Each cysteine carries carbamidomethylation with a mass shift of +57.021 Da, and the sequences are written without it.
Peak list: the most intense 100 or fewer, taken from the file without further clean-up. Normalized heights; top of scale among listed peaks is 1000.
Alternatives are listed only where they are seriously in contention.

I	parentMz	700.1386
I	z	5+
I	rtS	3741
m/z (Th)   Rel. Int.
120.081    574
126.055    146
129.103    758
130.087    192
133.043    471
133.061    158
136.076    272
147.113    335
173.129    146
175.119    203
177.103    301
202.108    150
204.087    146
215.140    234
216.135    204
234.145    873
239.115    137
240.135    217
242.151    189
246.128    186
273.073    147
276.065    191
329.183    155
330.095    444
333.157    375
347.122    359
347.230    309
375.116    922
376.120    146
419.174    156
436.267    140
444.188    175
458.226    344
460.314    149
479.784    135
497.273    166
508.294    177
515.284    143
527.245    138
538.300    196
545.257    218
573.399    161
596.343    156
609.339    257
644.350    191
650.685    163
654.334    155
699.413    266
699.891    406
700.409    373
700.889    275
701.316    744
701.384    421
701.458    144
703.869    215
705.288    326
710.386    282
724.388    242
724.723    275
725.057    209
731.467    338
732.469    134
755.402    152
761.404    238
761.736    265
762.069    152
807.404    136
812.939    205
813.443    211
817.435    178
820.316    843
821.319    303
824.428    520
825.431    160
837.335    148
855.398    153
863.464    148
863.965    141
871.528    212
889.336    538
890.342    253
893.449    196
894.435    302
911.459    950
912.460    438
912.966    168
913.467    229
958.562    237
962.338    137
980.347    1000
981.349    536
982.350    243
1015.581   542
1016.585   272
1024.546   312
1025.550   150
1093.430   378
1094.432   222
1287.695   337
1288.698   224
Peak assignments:
y1 +K: 147.113
y2 +S: 234.145
y3 +I: 347.230
y4 +L: 460.314
y5 +L: 573.399
y7 +GT: 731.467
y26^3: 893.449
b3 +KEA: 329.183
y1-H2O: 129.103
y1-NH3: 130.087
y2-H2O: 216.135
b2-H2O: 240.135
immonium F: 120.081
immonium C(cam): 133.043
y7 isotope: 732.469
Potential peptides:
1. KEAKSCDCLQGFQLTHSLGGGTDSGMGTLLISK (prob. 0.90)
Modified residues: only the fixed ones
Calculated monoisotopic mass: 3495.6796 Da
Mass error: -6.6 ppm
Bond coverage: 8 of 32
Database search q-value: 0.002
From protein: Tubulin beta chain (LOC533307, A0ABI0NQK9)
Taxon: Bos taurus
Precursor neutral mass: 3495.657 Da

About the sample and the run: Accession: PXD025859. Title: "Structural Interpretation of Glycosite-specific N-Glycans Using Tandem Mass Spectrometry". Sample conditions: organism: Mus musculus; material: brain; treatment: hexosaminidase. The proteins had been digested by trypsin. Instrument: Orbitrap Fusion Lumos, HCD.